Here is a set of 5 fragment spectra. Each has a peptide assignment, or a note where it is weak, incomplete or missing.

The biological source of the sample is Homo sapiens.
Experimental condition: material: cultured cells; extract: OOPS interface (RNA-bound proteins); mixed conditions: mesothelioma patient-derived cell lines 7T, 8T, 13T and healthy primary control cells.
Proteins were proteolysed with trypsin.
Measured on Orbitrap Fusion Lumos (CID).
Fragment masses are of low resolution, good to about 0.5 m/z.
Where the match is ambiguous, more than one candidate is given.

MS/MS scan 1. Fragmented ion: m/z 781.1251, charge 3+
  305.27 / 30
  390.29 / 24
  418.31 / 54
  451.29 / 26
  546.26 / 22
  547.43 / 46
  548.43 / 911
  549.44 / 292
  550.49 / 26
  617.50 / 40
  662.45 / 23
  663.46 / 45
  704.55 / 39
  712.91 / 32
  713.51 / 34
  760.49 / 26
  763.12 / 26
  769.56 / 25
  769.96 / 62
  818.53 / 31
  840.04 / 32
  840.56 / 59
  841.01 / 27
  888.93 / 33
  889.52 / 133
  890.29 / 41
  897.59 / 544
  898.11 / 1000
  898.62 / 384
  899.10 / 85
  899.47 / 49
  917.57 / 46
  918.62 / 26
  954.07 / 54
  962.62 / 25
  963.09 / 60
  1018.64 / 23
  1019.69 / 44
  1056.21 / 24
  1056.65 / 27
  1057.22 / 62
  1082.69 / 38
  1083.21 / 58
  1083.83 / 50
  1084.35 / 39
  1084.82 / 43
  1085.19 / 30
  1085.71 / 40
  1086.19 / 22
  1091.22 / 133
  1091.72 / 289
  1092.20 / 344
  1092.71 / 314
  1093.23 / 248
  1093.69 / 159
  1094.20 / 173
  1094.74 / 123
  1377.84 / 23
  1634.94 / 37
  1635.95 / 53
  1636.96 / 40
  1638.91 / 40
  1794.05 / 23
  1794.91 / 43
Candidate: (+304.21)-LQASNVTNK(+304.21)NDPK(+304.21)
Estimated probability: 99%
Precursor mass error: -2.1 ppm | Bonds covered: 9 of 12 | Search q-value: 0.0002 | Measured neutral mass: 2340.353 Da | Stretches of unproven order: S4-N5, N8-N10
What each peak is:
  305.27 / 30 (unassigned)
  390.29 / 24 (a_1)
  418.31 / 54 (b_1)
  451.29 / 26 (y_1)
  546.26 / 22 (b_2)
  547.43 / 46 (unassigned)
  548.43 / 911 (y_2)
  549.44 / 292 (y_2+i)
  550.49 / 26 (unassigned)
  617.50 / 40 (b_3)
  662.45 / 23 (y_6²⁺)
  663.46 / 45 (y_3)
  704.55 / 39 (unassigned)
  712.91 / 32 (y_7²⁺)
  713.51 / 34 (unassigned)
  760.49 / 26 (y_4-NH3)
  763.12 / 26 (unassigned)
  769.56 / 25 (unassigned)
  769.96 / 62 (unassigned)
  818.53 / 31 (b_5)
  840.04 / 32 (b_10²⁺)
  840.56 / 59 (unassigned)
  841.01 / 27 (unassigned)
  888.93 / 33 (unassigned)
  889.52 / 133 (unassigned)
  890.29 / 41 (unassigned)
  897.59 / 544 (b_11²⁺)
  898.11 / 1000 (unassigned)
  898.62 / 384 (unassigned)
  899.10 / 85 (unassigned)
  899.47 / 49 (unassigned)
  917.57 / 46 (b_6)
  918.62 / 26 (b_6+i)
  954.07 / 54 (unassigned)
  962.62 / 25 (y_12²⁺)
  963.09 / 60 (unassigned)
  1018.64 / 23 (b_7)
  1019.69 / 44 (unassigned)
  1056.21 / 24 (unassigned)
  1056.65 / 27 (unassigned)
  1057.22 / 62 (unassigned)
  1082.69 / 38 (unassigned)
  1083.21 / 58 (unassigned)
  1083.83 / 50 (unassigned)
  1084.35 / 39 (unassigned)
  1084.82 / 43 (unassigned)
  1085.19 / 30 (unassigned)
  1085.71 / 40 (unassigned)
  1086.19 / 22 (unassigned)
  1091.22 / 133 (unassigned)
  1091.72 / 289 (unassigned)
  1092.20 / 344 (unassigned)
  1092.71 / 314 (unassigned)
  1093.23 / 248 (unassigned)
  1093.69 / 159 (unassigned)
  1094.20 / 173 (unassigned)
  1094.74 / 123 (unassigned)
  1377.84 / 23 (unassigned)
  1634.94 / 37 (unassigned)
  1635.95 / 53 (unassigned)
  1636.96 / 40 (unassigned)
  1638.91 / 40 (unassigned)
  1794.05 / 23 (b_11)
  1794.91 / 43 (unassigned)

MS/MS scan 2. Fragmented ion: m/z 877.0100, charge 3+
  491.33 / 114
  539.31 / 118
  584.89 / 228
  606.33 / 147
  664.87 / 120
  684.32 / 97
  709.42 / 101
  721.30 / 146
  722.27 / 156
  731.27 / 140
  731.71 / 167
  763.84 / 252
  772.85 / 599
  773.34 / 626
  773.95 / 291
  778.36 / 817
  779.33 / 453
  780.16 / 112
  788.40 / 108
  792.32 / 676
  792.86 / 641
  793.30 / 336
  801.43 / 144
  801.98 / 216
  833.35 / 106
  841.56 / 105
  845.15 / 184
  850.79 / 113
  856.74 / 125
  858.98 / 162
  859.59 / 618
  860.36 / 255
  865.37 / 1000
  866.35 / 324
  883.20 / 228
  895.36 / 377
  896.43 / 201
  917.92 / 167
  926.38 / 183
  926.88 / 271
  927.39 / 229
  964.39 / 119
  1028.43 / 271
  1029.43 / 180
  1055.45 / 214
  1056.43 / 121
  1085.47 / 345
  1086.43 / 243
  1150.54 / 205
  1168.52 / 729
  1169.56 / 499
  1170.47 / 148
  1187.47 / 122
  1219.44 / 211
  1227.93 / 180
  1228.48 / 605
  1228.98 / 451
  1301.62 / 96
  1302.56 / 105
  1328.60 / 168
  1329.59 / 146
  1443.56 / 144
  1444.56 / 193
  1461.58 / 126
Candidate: (+304.21)-C(+57.02)EDGEC(+57.02)IC(+57.02)DTGYSGDDC(+57.02)GVR
Estimated probability: 99%
Precursor mass error: -2.9 ppm | Bonds covered: 14 of 19 | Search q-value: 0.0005 | Measured neutral mass: 2628.008 Da | Stretches of unproven order: C1-D3, G4-E5, C17-V19
What each peak is:
  491.33 / 114 (y_4)
  539.31 / 118 (unassigned)
  584.89 / 228 (y_11-H2O²⁺ or b_7²⁺)
  606.33 / 147 (y_5)
  664.87 / 120 (unassigned)
  684.32 / 97 (unassigned)
  709.42 / 101 (b_3)
  721.30 / 146 (y_6)
  722.27 / 156 (y_13-H2O²⁺ or b_9²⁺)
  731.27 / 140 (y_13²⁺)
  731.71 / 167 (unassigned)
  763.84 / 252 (b_10-H2O²⁺)
  772.85 / 599 (b_10²⁺)
  773.34 / 626 (unassigned)
  773.95 / 291 (unassigned)
  778.36 / 817 (y_7)
  779.33 / 453 (y_7+i)
  780.16 / 112 (unassigned)
  788.40 / 108 (unassigned)
  792.32 / 676 (b_11-H2O²⁺)
  792.86 / 641 (unassigned)
  793.30 / 336 (unassigned)
  801.43 / 144 (b_11²⁺)
  801.98 / 216 (unassigned)
  833.35 / 106 (unassigned)
  841.56 / 105 (unassigned)
  845.15 / 184 (unassigned)
  850.79 / 113 (unassigned)
  856.74 / 125 (unassigned)
  858.98 / 162 (y_15-H2O²⁺)
  859.59 / 618 (unassigned)
  860.36 / 255 (unassigned)
  865.37 / 1000 (y_8)
  866.35 / 324 (y_8+i)
  883.20 / 228 (b_12²⁺)
  895.36 / 377 (b_5)
  896.43 / 201 (b_5+i)
  917.92 / 167 (unassigned)
  926.38 / 183 (b_13²⁺)
  926.88 / 271 (unassigned)
  927.39 / 229 (unassigned)
  964.39 / 119 (unassigned)
  1028.43 / 271 (y_9)
  1029.43 / 180 (y_9+i)
  1055.45 / 214 (b_6)
  1056.43 / 121 (b_6+i)
  1085.47 / 345 (y_10)
  1086.43 / 243 (y_10+i)
  1150.54 / 205 (b_7-H2O)
  1168.52 / 729 (b_7)
  1169.56 / 499 (b_7+i)
  1170.47 / 148 (unassigned)
  1187.47 / 122 (unassigned)
  1219.44 / 211 (unassigned)
  1227.93 / 180 (b_19²⁺)
  1228.48 / 605 (unassigned)
  1228.98 / 451 (unassigned)
  1301.62 / 96 (y_12)
  1302.56 / 105 (unassigned)
  1328.60 / 168 (b_8)
  1329.59 / 146 (b_8+i)
  1443.56 / 144 (b_9)
  1444.56 / 193 (y_13-NH3)
  1461.58 / 126 (y_13)

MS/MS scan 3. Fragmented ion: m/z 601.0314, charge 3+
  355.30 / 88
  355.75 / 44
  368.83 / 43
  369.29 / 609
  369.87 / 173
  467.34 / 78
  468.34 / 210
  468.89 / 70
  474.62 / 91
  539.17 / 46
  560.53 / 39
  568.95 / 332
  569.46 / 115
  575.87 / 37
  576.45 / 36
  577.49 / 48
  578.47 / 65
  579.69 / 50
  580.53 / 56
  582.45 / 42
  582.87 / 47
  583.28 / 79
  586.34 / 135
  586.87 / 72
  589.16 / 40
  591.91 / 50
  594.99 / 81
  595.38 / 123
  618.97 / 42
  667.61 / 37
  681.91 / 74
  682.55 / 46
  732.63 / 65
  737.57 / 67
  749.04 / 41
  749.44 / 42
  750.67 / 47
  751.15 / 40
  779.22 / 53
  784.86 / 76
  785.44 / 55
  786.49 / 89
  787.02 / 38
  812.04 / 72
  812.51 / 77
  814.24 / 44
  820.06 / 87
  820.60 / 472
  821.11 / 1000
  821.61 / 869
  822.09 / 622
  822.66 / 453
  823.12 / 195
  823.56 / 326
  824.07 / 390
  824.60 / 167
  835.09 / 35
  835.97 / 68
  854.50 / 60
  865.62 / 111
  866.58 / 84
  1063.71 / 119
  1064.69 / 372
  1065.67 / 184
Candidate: (+304.21)-YRIQATEIAK(+304.21)
Estimated probability: 40%
Other candidates: anything else (60%)
Measured neutral mass: 1800.072 Da
What each peak is:
  355.30 / 88 (unassigned)
  355.75 / 44 (unassigned)
  368.83 / 43 (unassigned)
  369.29 / 609 (b_3²⁺)
  369.87 / 173 (unassigned)
  467.34 / 78 (unassigned)
  468.34 / 210 (b_1)
  468.89 / 70 (unassigned)
  474.62 / 91 (unassigned)
  539.17 / 46 (unassigned)
  560.53 / 39 (unassigned)
  568.95 / 332 (unassigned)
  569.46 / 115 (unassigned)
  575.87 / 37 (unassigned)
  576.45 / 36 (unassigned)
  577.49 / 48 (unassigned)
  578.47 / 65 (unassigned)
  579.69 / 50 (unassigned)
  580.53 / 56 (unassigned)
  582.45 / 42 (unassigned)
  582.87 / 47 (unassigned)
  583.28 / 79 (unassigned)
  586.34 / 135 (unassigned)
  586.87 / 72 (unassigned)
  589.16 / 40 (unassigned)
  591.91 / 50 (unassigned)
  594.99 / 81 (unassigned)
  595.38 / 123 (parent-H2O³⁺)
  618.97 / 42 (unassigned)
  667.61 / 37 (unassigned)
  681.91 / 74 (unassigned)
  682.55 / 46 (unassigned)
  732.63 / 65 (unassigned)
  737.57 / 67 (b_3)
  749.04 / 41 (unassigned)
  749.44 / 42 (unassigned)
  750.67 / 47 (unassigned)
  751.15 / 40 (unassigned)
  779.22 / 53 (unassigned)
  784.86 / 76 (unassigned)
  785.44 / 55 (unassigned)
  786.49 / 89 (unassigned)
  787.02 / 38 (unassigned)
  812.04 / 72 (unassigned)
  812.51 / 77 (unassigned)
  814.24 / 44 (unassigned)
  820.06 / 87 (unassigned)
  820.60 / 472 (unassigned)
  821.11 / 1000 (unassigned)
  821.61 / 869 (unassigned)
  822.09 / 622 (unassigned)
  822.66 / 453 (unassigned)
  823.12 / 195 (unassigned)
  823.56 / 326 (unassigned)
  824.07 / 390 (unassigned)
  824.60 / 167 (unassigned)
  835.09 / 35 (unassigned)
  835.97 / 68 (unassigned)
  854.50 / 60 (unassigned)
  865.62 / 111 (y_5 or b_4)
  866.58 / 84 (unassigned)
  1063.71 / 119 (unassigned)
  1064.69 / 372 (y_7)
  1065.67 / 184 (y_7+i)

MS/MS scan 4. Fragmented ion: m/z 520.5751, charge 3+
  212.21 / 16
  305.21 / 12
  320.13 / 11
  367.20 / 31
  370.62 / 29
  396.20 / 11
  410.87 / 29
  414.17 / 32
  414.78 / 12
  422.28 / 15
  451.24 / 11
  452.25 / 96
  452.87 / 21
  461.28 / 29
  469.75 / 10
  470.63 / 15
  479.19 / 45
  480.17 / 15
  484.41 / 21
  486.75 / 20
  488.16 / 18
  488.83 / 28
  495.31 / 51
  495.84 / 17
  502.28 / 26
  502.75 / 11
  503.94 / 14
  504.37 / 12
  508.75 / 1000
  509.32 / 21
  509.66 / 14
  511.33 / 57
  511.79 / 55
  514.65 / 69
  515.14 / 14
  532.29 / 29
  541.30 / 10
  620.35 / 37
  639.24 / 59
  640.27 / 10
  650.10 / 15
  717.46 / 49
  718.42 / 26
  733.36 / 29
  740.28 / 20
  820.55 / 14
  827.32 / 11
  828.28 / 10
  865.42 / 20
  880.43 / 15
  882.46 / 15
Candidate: (+304.21)-EGELSTC(+57.02)GC(+57.02)SR
Estimated probability: 90%
Precursor mass error: -0.4 ppm | Bonds covered: 5 of 10 | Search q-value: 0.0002 | Measured neutral mass: 1558.703 Da | Stretches of unproven order: E1-E3, G8-R11
What each peak is:
  212.21 / 16 (unassigned)
  305.21 / 12 (unassigned)
  320.13 / 11 (unassigned)
  367.20 / 31 (unassigned)
  370.62 / 29 (y_6²⁺)
  396.20 / 11 (unassigned)
  410.87 / 29 (b_5²⁺)
  414.17 / 32 (y_7²⁺)
  414.78 / 12 (unassigned)
  422.28 / 15 (unassigned)
  451.24 / 11 (unassigned)
  452.25 / 96 (b_6-H2O²⁺)
  452.87 / 21 (unassigned)
  461.28 / 29 (unassigned)
  469.75 / 10 (unassigned)
  470.63 / 15 (unassigned)
  479.19 / 45 (y_4)
  480.17 / 15 (y_4+i)
  484.41 / 21 (unassigned)
  486.75 / 20 (unassigned)
  488.16 / 18 (unassigned)
  488.83 / 28 (unassigned)
  495.31 / 51 (unassigned)
  495.84 / 17 (unassigned)
  502.28 / 26 (unassigned)
  502.75 / 11 (unassigned)
  503.94 / 14 (unassigned)
  504.37 / 12 (unassigned)
  508.75 / 1000 (unassigned)
  509.32 / 21 (unassigned)
  509.66 / 14 (unassigned)
  511.33 / 57 (unassigned)
  511.79 / 55 (unassigned)
  514.65 / 69 (parent-H2O³⁺)
  515.14 / 14 (unassigned)
  532.29 / 29 (b_7-H2O²⁺)
  541.30 / 10 (unassigned)
  620.35 / 37 (b_3)
  639.24 / 59 (y_5)
  640.27 / 10 (y_5+i)
  650.10 / 15 (unassigned)
  717.46 / 49 (unassigned)
  718.42 / 26 (unassigned)
  733.36 / 29 (b_4)
  740.28 / 20 (unassigned)
  820.55 / 14 (unassigned)
  827.32 / 11 (unassigned)
  828.28 / 10 (unassigned)
  865.42 / 20 (unassigned)
  880.43 / 15 (unassigned)
  882.46 / 15 (unassigned)

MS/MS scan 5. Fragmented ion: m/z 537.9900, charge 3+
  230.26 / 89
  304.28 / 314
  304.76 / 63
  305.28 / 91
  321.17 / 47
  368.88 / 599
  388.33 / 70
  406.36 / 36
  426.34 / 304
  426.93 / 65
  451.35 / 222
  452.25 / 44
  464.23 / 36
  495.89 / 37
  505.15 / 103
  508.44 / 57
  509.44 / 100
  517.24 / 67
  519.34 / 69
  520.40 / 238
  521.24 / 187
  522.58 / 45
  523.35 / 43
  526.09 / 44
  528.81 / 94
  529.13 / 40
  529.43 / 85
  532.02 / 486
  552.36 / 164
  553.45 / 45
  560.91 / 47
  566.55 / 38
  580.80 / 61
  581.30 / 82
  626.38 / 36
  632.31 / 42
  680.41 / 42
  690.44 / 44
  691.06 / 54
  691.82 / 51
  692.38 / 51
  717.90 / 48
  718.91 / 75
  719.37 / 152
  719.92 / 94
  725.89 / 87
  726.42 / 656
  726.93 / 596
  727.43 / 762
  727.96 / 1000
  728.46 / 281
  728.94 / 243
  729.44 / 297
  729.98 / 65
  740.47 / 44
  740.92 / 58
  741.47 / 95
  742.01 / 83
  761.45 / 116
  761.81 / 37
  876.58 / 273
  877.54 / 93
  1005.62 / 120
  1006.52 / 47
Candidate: (+304.21)-TILEDEK(+304.21)R
Estimated probability: 99%
Precursor mass error: -0.4 ppm | Bonds covered: 6 of 7 | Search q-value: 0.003 | Measured neutral mass: 1610.948 Da | Stretches of unproven order: L3-E4
What each peak is:
  230.26 / 89 (unassigned)
  304.28 / 314 (y_2²⁺)
  304.76 / 63 (unassigned)
  305.28 / 91 (unassigned)
  321.17 / 47 (unassigned)
  368.88 / 599 (y_3²⁺)
  388.33 / 70 (unassigned)
  406.36 / 36 (b_1)
  426.34 / 304 (y_4²⁺)
  426.93 / 65 (unassigned)
  451.35 / 222 (unassigned)
  452.25 / 44 (unassigned)
  464.23 / 36 (unassigned)
  495.89 / 37 (unassigned)
  505.15 / 103 (unassigned)
  508.44 / 57 (unassigned)
  509.44 / 100 (unassigned)
  517.24 / 67 (unassigned)
  519.34 / 69 (b_2)
  520.40 / 238 (unassigned)
  521.24 / 187 (unassigned)
  522.58 / 45 (unassigned)
  523.35 / 43 (unassigned)
  526.09 / 44 (unassigned)
  528.81 / 94 (unassigned)
  529.13 / 40 (unassigned)
  529.43 / 85 (unassigned)
  532.02 / 486 (parent-H2O³⁺)
  552.36 / 164 (unassigned)
  553.45 / 45 (unassigned)
  560.91 / 47 (unassigned)
  566.55 / 38 (unassigned)
  580.80 / 61 (unassigned)
  581.30 / 82 (unassigned)
  626.38 / 36 (unassigned)
  632.31 / 42 (unassigned)
  680.41 / 42 (unassigned)
  690.44 / 44 (unassigned)
  691.06 / 54 (unassigned)
  691.82 / 51 (unassigned)
  692.38 / 51 (unassigned)
  717.90 / 48 (unassigned)
  718.91 / 75 (unassigned)
  719.37 / 152 (unassigned)
  719.92 / 94 (b_7²⁺)
  725.89 / 87 (unassigned)
  726.42 / 656 (unassigned)
  726.93 / 596 (unassigned)
  727.43 / 762 (unassigned)
  727.96 / 1000 (unassigned)
  728.46 / 281 (unassigned)
  728.94 / 243 (unassigned)
  729.44 / 297 (unassigned)
  729.98 / 65 (unassigned)
  740.47 / 44 (unassigned)
  740.92 / 58 (unassigned)
  741.47 / 95 (unassigned)
  742.01 / 83 (unassigned)
  761.45 / 116 (b_4)
  761.81 / 37 (unassigned)
  876.58 / 273 (b_5)
  877.54 / 93 (b_5+i)
  1005.62 / 120 (b_6)
  1006.52 / 47 (b_6+i)